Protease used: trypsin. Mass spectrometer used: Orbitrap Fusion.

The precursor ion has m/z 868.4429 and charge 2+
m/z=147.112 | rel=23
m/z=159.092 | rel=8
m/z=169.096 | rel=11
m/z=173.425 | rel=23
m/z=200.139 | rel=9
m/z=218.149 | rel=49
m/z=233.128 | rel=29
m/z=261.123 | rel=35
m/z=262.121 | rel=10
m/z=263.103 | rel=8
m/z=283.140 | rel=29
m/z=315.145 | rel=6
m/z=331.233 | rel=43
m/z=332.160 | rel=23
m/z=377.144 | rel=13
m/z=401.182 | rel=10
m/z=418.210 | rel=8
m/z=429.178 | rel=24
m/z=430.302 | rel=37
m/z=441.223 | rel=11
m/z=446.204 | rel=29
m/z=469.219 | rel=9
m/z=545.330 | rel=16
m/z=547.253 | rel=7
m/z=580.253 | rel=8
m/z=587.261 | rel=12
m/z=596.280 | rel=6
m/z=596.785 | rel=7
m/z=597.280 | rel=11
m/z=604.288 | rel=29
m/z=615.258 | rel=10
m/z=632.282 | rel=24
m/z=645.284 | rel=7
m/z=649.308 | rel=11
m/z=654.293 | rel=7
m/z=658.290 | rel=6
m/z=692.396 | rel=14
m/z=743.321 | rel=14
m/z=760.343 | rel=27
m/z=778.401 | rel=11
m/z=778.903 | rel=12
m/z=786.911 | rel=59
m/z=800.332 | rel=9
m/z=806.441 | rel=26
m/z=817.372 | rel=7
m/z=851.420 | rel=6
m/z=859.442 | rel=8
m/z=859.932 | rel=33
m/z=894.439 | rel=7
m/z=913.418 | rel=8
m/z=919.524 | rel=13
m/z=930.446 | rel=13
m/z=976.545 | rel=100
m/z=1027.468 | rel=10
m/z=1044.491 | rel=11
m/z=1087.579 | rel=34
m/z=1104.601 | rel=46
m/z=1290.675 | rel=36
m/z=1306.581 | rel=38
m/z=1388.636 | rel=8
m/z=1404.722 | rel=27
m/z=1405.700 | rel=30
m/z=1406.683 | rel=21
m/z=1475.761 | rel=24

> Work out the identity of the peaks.
147.112 y1; 159.092 imm W; 169.096 int(PA); 200.139 y2-H2O; 218.149 y2; 233.128 a2; 261.123 b2; 263.103 int(FD); 283.140 int(PAN); 315.145 int(WQ); 331.233 y3; 332.160 b3; 377.144 int(NFD); 418.210 a4; 429.178 b4-NH3; 430.302 y4; 446.204 b4; 469.219 int(PANW); 545.330 y5; 597.280 int(PANWQ); 604.288 a5; 615.258 b5-NH3; 632.282 b5; 692.396 y6; 760.343 b6; 778.401 y14-NH3^2; 778.903 y14-NH3^2 iso1; 786.911 y14^2; 800.332 b7-NH3; 806.441 y7; 859.442 prec-H2O^2; 859.932 prec-NH3^2; 913.418 b8-NH3; 919.524 y8; 930.446 b8; 976.545 y9; 1027.468 b9-NH3; 1044.491 b9; 1087.579 y10-NH3; 1104.601 y10; 1290.675 y11; 1306.581 b11; 1388.636 b12-NH3; 1404.722 y12; 1475.761 y13

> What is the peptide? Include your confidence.
1) YPANWQGLNFDVLAK (prob. 99%)

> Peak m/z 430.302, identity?
The peak at m/z 430.302 is y4: the last 4 residues (VLAK), charge 1+.

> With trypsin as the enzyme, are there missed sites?
It has none.